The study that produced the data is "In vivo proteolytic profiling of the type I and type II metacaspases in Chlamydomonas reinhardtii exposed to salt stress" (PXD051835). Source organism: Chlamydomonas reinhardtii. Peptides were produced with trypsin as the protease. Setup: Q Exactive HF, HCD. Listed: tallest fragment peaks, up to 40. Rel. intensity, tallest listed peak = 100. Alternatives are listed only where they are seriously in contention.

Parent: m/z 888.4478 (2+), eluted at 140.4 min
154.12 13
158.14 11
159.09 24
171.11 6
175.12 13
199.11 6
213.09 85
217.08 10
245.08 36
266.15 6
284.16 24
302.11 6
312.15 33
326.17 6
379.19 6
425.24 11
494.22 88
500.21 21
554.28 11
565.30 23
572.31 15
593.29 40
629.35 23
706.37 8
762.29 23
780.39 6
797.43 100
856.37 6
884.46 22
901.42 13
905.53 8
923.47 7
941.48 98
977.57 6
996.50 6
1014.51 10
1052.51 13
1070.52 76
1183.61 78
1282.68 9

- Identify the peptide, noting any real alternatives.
  [Gln->pyro-Glu]-QGLPDVLEGSPAGPGGSVR, probability 0.99

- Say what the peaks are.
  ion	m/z
internal-GL	171.11
y1	175.12
internal-PD	213.09
internal-PDV	312.15
internal-LPD	326.17
internal-LPDV	425.24
b5	494.22
internal-PDVLE	554.28
a6	565.30
y6	572.31
b6	593.29
b7	706.37
y9-NH3	780.39
y9	797.43
y10	884.46
y11-H2O	923.47
y11	941.48
y12-H2O	1052.51
y12	1070.52
y13	1183.61
y14	1282.68

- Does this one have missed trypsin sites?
  There are none.

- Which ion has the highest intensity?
  mz=797.43; ion=y9; description=the last 9 residues (PAGPGGSVR), charge 1+

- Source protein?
  Mannose-6-phosphate isomerase (CHLRE_02g147650v5, A0A2K3E3M9), residues 309 to 327.

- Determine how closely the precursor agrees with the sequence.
  We calculate m/z 888.4498, so the error is -2.2 ppm.